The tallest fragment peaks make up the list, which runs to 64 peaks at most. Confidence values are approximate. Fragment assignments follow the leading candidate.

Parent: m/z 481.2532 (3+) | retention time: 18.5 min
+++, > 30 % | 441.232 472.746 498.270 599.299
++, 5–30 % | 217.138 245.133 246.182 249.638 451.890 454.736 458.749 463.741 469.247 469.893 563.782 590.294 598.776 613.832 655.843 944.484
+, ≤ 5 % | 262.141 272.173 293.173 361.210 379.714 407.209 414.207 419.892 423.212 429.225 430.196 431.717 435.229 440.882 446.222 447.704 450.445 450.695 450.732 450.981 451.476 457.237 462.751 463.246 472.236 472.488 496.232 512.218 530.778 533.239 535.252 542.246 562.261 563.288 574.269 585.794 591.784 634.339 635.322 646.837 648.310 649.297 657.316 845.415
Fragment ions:
m/z 272.173: y2
m/z 498.270: y4
m/z 249.638: y4²⁺
m/z 613.832: y11²⁺
m/z 845.415: b8
m/z 423.212: b8²⁺
m/z 944.484: b9
m/z 472.746: b9²⁺
m/z 585.794: b11²⁺
m/z 435.229: y8-NH3²⁺
m/z 414.207: b8-H2O²⁺
m/z 463.741: b9-H2O²⁺
Potential peptides:
1) TNSRPTSTVPEPR (confidence 85%)
Elemental formula: C59H100N20O22 | Monoisotopic mass: 1440.7321 Da | Mass error: +3.9 ppm | Matched intensity: 31% | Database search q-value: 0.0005 | Protein's organism: Mus musculus | Measured neutral mass: 1440.738 Da | Order taken from the database: T1-N2, S3-T8, P10-E11, P12-R13

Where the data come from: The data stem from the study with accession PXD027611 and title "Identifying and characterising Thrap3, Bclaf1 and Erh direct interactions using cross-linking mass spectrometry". The sample material stems from Mus musculus. Experimental condition: strain: mouse embryonic stem cells; material: nuclear extract; treatment: DSSO cross-linking; extract: anti-ARID1A immunoprecipitation, high-pH reversed-phase fractionated. The protease here was trypsin. For these measurements the instrument was Orbitrap Fusion Lumos and fragmentation was done by CID.